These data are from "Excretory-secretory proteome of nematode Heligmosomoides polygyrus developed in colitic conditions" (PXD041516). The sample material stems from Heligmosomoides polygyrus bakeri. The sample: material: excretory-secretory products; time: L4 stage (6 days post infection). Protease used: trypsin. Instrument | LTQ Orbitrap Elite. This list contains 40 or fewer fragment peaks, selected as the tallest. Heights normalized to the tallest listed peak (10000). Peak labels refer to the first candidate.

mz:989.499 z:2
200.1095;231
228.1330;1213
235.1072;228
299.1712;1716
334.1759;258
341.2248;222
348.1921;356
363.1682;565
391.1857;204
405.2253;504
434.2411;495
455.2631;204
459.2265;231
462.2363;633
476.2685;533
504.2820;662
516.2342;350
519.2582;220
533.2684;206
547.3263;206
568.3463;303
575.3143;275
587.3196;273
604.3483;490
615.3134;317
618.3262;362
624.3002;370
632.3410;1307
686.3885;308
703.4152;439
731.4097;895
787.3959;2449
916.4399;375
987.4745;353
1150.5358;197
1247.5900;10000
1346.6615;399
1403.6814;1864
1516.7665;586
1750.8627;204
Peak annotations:
* 1247.5900 = y11
* 787.3959 = y7
* 1403.6814 = y13
* 299.1712 = b3
* 632.3410 = b6
* 228.1330 = b2
* 731.4097 = b7
* 462.2363 = b4
* 1516.7665 = y14
* 363.1682 = internal QAY
* 434.2411 = a4
* 604.3483 = a6
* 703.4152 = a7
* 1346.6615 = y12
* 916.4399 = y8
* 624.3002 = y11 2+
* 348.1921 = internal AYL
* 987.4745 = y9
* 516.2342 = internal PVGC[Methylthio]L
* 615.3134 = b6-NH3
* 575.3143 = b5
* 334.1759 = internal YLG
* 235.1072 = internal AY
* 547.3263 = a5
* 1750.8627 = y16
* 1150.5358 = y10
Call: VQAYLGVPYAEPPVGC[Methylthio]LR (99%)
Molecular formula: C90H140N22O24S2 | Calculated monoisotopic mass: 1976.9852 Da | Matched intensity: 86% | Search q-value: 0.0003 | Observed mass: 1976.983 Da | Order not shown by the fragments: V1-Q2, P12-R18